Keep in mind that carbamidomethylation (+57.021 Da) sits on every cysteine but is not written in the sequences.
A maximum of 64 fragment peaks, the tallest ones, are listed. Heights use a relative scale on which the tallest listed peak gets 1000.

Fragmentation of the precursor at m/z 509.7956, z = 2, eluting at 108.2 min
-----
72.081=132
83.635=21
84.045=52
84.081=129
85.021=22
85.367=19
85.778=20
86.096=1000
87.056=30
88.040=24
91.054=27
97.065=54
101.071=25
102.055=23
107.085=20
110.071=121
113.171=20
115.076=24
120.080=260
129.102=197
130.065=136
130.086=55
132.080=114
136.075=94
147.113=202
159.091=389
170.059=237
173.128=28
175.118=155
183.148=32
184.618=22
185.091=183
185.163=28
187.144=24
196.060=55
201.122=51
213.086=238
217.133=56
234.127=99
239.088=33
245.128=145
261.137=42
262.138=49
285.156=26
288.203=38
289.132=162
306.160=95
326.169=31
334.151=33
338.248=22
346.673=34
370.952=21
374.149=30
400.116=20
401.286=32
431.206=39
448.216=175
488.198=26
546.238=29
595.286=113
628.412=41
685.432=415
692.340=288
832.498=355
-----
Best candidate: WFGNLLIR (0.99)
Modified residues: none; Molecular formula: C50H75N13O10; Precursor mass error: +0.6 ppm; Share of listed intensity explained: 43%; Cleavages seen: 6 of 7; Order not fixed by the main ion series: N4-L5
Peak labels: y1 = 175.12, y2 = 288.20, y3 = 401.29, y5 = 628.41, y6 = 685.43, y7 = 832.50, b2 = 334.15, b4-NH3 = 488.20, a2 = 306.16, int GNL = 285.16, immonium L/I = 86.10, immonium N = 87.06, immonium F = 120.08, immonium W = 159.09
Further peaks fit a co-eluting peptide: DPLPFWDK (2+), giving y1 = 147.11, b2 = 213.09, y2 = 262.14, b3 = 326.17, y3 = 448.22, y4 = 595.29, y5 = 692.34

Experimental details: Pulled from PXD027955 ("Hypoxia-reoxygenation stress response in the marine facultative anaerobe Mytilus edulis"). Species of origin: Mytilus edulis. Recorded for this sample: material: digestive gland mitochondria; extract: phosphoprotein enrichment; treatment: normoxic control. Peptides were generated by digestion with trypsin. Source instrument: Q Exactive.